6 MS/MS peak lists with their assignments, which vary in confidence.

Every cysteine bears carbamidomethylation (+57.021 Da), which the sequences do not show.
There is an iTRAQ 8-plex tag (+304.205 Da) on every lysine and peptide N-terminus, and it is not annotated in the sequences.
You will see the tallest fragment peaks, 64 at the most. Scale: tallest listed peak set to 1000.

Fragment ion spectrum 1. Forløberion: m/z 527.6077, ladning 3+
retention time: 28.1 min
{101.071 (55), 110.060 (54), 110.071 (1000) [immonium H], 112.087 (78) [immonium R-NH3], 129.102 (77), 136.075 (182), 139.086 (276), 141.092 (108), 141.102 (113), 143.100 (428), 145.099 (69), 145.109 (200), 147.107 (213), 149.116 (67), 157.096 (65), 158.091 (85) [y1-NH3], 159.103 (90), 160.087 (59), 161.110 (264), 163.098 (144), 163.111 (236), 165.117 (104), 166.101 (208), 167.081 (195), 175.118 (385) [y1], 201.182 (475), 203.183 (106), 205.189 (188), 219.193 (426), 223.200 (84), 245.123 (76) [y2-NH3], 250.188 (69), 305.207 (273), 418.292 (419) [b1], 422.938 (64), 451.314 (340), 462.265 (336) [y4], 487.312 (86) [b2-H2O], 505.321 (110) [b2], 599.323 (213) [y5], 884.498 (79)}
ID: LSVS[Phospho]PNHSISR
Probability: 95%

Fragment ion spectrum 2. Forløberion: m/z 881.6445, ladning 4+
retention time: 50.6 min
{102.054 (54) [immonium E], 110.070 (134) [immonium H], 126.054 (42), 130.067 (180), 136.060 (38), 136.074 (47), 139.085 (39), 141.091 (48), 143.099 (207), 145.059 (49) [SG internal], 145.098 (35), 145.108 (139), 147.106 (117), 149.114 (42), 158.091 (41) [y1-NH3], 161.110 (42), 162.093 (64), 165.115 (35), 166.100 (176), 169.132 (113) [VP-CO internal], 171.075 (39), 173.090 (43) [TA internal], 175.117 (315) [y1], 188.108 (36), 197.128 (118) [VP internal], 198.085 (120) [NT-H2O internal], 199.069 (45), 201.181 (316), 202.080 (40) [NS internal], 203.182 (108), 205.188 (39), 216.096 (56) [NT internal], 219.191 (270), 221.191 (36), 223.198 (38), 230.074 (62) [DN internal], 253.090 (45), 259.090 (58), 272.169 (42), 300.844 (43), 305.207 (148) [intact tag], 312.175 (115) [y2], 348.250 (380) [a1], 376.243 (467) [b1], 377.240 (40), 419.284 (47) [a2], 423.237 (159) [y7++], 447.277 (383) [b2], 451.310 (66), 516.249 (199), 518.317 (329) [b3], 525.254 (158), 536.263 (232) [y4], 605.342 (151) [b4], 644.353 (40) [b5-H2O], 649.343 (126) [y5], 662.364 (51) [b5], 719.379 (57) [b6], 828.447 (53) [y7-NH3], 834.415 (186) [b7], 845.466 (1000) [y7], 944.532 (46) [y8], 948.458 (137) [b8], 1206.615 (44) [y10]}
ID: AAASGGDNTAENSS[Phospho]ELDDNNDFVPVLSHHR
Probability: 40%
Other contenders: AAASGGDNTAENS[Phospho]SELDDNNDFVPVLSHHR (prob. 40%); AAASGGDNT[Phospho]AENSSELDDNNDFVPVLSHHR (prob. 10%)
Same sequence; the site is what is uncertain.

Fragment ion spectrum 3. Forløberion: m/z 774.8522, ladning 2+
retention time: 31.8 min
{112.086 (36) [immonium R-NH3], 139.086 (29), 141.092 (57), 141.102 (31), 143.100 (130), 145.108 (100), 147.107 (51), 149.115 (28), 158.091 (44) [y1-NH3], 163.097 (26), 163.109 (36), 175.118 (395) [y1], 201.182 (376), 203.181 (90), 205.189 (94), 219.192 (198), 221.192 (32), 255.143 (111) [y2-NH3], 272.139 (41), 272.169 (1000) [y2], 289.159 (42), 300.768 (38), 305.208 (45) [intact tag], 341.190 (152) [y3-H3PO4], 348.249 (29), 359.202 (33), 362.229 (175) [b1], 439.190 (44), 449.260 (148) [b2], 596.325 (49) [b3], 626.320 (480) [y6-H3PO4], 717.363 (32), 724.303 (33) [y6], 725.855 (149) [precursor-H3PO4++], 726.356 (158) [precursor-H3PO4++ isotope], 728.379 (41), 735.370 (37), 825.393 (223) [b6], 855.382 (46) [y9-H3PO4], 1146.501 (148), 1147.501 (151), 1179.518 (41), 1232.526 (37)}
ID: GSFGGDGLDS[Phospho]PR
Probability: 99%

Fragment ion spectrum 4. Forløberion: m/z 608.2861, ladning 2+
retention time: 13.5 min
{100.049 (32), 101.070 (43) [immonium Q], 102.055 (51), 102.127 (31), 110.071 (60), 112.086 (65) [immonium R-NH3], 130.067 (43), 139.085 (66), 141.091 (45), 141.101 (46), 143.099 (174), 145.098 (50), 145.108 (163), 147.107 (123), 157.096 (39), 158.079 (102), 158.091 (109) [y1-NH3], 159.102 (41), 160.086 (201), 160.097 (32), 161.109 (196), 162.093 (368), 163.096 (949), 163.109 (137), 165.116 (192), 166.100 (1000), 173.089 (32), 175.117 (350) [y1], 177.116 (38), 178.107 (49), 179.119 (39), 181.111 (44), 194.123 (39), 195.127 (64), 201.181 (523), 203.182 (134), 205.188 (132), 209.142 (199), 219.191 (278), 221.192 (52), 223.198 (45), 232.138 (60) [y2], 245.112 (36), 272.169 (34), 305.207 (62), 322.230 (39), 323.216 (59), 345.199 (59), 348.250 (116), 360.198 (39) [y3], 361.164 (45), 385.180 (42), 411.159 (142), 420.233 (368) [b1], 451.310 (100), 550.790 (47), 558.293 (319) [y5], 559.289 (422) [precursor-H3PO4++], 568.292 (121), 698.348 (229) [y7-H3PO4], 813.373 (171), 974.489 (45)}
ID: DAS[Phospho]PTQGR
Probability: 98%

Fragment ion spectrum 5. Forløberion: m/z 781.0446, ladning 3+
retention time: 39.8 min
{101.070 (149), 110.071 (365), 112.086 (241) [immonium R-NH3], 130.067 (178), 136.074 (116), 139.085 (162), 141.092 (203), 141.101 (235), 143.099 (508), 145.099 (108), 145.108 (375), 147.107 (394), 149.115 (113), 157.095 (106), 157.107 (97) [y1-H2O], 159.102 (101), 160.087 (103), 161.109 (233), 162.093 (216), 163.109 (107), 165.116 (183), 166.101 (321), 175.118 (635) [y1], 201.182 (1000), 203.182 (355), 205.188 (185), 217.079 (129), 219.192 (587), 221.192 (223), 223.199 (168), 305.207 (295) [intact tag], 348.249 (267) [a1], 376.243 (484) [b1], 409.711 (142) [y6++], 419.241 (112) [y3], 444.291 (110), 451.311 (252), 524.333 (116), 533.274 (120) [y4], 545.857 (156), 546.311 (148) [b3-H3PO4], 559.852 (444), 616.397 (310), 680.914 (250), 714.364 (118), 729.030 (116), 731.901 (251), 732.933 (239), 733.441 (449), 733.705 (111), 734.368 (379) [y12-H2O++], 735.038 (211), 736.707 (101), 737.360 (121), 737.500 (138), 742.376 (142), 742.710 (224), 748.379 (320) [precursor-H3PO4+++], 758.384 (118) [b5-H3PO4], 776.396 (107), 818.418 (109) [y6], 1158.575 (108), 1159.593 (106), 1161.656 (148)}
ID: ATS[Phospho]PDRPGELDRENPFR
Probability: 80%
Other contenders: AT[Phospho]SPDRPGELDRENPFR (prob. 10%)
Same sequence; the site is what is uncertain.

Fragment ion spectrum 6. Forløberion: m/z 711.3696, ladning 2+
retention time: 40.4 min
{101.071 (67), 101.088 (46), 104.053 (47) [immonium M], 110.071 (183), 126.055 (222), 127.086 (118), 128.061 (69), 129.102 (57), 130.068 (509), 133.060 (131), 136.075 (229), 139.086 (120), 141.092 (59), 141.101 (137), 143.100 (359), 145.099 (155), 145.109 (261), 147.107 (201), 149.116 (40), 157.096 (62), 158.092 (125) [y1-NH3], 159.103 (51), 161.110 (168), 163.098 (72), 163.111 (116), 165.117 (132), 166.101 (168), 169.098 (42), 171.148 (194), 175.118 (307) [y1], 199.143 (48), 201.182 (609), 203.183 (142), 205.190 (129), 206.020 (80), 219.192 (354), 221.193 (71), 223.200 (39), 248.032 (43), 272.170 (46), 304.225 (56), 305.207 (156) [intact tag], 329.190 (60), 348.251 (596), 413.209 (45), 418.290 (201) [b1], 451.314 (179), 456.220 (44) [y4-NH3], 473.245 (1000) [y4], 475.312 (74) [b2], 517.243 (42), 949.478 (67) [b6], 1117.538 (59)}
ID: LGVMEDPSNR
Probability: 90%

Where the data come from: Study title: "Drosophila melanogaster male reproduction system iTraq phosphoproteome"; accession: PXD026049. The sample comes from Drosophila melanogaster. The study asks how Wolbachia (wMel) infection changes the phosphoproteome of the male reproductive system of Drosophila melanogaster, in relation to spermatogenesis. Male reproductive systems from Wolbachia-infected flies and uninfected (Wolbachia-free) flies were compared in three biological replicates each using iTRAQ labelling and phosphopeptide enrichment. Sample details: material: male reproductive system (testis, accessory gland, ejaculatory duct, ejaculatory bulb); extract: TiO2 phosphopeptide enrichment; mixed conditions: Wolbachia wMel-infected and uninfected males, 3 replicates each. enzyme=trypsin. The instrument in this experiment was Q Exactive HF; ions were fragmented by HCD.